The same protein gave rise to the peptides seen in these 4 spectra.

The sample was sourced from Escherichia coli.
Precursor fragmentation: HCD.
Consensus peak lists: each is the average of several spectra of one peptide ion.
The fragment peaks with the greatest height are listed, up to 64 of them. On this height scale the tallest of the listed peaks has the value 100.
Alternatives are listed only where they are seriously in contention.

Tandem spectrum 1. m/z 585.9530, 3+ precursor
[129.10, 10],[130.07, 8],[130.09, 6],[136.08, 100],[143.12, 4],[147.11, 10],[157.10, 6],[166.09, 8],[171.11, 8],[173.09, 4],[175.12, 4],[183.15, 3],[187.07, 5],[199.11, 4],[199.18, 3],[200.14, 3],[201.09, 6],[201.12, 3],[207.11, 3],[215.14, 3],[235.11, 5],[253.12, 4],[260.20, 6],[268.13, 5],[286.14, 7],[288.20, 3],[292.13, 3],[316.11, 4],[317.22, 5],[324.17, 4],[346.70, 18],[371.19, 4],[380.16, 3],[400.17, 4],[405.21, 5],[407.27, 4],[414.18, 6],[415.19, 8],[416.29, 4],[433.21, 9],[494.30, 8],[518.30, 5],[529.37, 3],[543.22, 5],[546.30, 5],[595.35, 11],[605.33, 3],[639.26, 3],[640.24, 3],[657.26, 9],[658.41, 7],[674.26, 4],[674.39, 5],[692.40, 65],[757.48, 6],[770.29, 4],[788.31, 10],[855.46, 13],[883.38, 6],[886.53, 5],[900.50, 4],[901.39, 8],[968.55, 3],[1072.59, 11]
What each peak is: 147.11 is y1, 260.20 is y2, 407.27 is y3, 494.30 is y4, 595.35 is y5, 692.40 is y6, 346.70 is y6^2, 855.46 is y7, 968.55 is y8, 400.17 is b5, 657.26 is b7, 788.31 is b8, 901.39 is b9, 129.10 is y1-H2O, 130.09 is y1-NH3, 674.39 is y6-H2O, 639.26 is b7-H2O, 640.24 is b7-NH3, 770.29 is b8-H2O, 883.38 is b9-H2O, 171.11 is internal-PT-CO, 199.11 is internal-PT, 207.11 is internal-SF-CO, 235.11 is internal-SF, 268.13 is internal-PTS-H2O, 286.14 is internal-PTS, 414.18 is internal-PGMQ, 433.21 is internal-PTSF, 543.22 is internal-PGMQE, 546.30 is internal-PTSFL, 674.26 is internal-PGMQEM, 136.08 is imm Y
Call: GGPGMQEMLYPTSFLK
Confidence: very high, 99%

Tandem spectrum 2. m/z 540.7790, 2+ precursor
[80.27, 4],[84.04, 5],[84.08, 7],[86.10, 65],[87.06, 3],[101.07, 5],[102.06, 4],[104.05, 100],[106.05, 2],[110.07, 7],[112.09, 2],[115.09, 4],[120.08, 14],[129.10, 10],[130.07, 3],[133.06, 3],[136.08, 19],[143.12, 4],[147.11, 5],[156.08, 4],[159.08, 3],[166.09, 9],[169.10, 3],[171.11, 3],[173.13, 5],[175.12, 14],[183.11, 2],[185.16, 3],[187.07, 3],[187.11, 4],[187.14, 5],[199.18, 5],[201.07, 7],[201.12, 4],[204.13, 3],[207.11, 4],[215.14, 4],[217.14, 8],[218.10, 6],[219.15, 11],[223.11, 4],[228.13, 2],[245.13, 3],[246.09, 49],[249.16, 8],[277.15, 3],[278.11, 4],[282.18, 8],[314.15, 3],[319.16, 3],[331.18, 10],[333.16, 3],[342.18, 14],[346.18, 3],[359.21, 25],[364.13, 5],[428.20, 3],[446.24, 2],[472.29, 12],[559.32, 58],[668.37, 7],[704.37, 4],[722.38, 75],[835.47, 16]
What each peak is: 175.12 is y1, 359.21 is y3, 472.29 is y4, 559.32 is y5, 835.47 is y7, 246.09 is b3, 342.18 is y3-NH3, 87.06 is a2, 218.10 is a3, 173.13 is internal-SL-CO, 183.11 is internal-SL-H2O, 201.12 is internal-SL, 217.14 is internal-ML-CO, 245.13 is internal-ML, 249.16 is internal-LY-CO, 277.15 is internal-LY, 86.10 is imm L/I, 104.05 is imm M, 112.09 is imm R-NH3, 136.08 is imm Y
Call: GGMLYSLPSR
Confidence: very high, 99%

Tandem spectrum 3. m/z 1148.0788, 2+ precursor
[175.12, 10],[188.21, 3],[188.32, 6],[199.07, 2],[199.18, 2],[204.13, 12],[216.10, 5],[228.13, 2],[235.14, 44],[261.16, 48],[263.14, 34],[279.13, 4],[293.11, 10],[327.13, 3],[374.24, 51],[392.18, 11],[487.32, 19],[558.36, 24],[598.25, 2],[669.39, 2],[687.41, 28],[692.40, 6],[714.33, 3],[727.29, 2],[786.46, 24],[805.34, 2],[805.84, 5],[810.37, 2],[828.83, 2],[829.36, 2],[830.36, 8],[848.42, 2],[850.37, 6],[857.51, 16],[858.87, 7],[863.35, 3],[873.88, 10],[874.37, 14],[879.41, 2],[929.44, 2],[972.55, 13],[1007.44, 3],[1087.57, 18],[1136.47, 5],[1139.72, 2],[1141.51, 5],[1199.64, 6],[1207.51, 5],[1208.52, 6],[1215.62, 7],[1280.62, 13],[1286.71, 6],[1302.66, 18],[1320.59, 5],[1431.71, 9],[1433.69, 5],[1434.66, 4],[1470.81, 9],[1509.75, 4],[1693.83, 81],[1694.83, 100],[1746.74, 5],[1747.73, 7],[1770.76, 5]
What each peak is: 204.13 is y2, 261.16 is y3, 374.24 is y4, 487.32 is y5, 558.36 is y6, 687.41 is y7, 786.46 is y8, 857.51 is y9, 972.55 is y10, 1087.57 is y11, 1215.62 is y12, 1302.66 is y13, 1431.71 is y14, 1693.83 is y16, 669.39 is y7-H2O, 216.10 is internal-SQ, 228.13 is internal-LGG, 235.14 is internal-VY-CO, 263.14 is internal-VY, 293.11 is internal-YE, 392.18 is internal-VYE, 1694.83 is y16 M+1
Call: FTGPAKVYESQDDAVEAILGGK
Confidence: very high, 99%

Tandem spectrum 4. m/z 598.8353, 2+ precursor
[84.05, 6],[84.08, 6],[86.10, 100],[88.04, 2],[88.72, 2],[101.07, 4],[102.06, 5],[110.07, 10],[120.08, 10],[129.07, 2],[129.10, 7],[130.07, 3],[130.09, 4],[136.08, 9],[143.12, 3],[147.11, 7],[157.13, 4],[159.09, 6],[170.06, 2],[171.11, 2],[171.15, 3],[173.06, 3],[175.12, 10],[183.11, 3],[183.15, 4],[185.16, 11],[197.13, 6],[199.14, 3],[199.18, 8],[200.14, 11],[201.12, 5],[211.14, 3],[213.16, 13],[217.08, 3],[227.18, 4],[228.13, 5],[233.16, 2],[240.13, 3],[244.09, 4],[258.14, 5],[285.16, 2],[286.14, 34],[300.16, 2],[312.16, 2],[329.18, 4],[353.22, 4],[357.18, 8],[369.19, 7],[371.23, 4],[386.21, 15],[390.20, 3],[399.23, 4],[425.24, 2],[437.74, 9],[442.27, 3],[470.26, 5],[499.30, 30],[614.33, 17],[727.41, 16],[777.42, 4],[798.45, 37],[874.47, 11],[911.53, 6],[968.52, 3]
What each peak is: 175.12 is y1, 386.21 is y3, 499.30 is y4, 614.33 is y5, 727.41 is y6, 798.45 is y7, 911.53 is y8, 173.06 is b2, 286.14 is b3, 399.23 is b4, 470.26 is b5, 369.19 is y3-NH3, 258.14 is a3, 371.23 is a4, 442.27 is a5, 183.15 is internal-IP-CO, 199.18 is internal-LI-CO, 211.14 is internal-IP, 227.18 is internal-LI, 300.16 is internal-AID, 86.10 is imm L/I, 88.04 is imm D
Call: GDLIAIDIPNR
Confidence: very high, 99%

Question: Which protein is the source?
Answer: Dihydroxy-acid dehydratase (ilvD, P05791).

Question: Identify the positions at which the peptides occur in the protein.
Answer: GGMLYSLPSR (88-97), FTGPAKVYESQDDAVEAILGGK (448-469), GGPGMQEMLYPTSFLK (485-500), GDLIAIDIPNR (544-554).

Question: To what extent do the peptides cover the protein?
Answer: Coverage 10% (59/616 residues).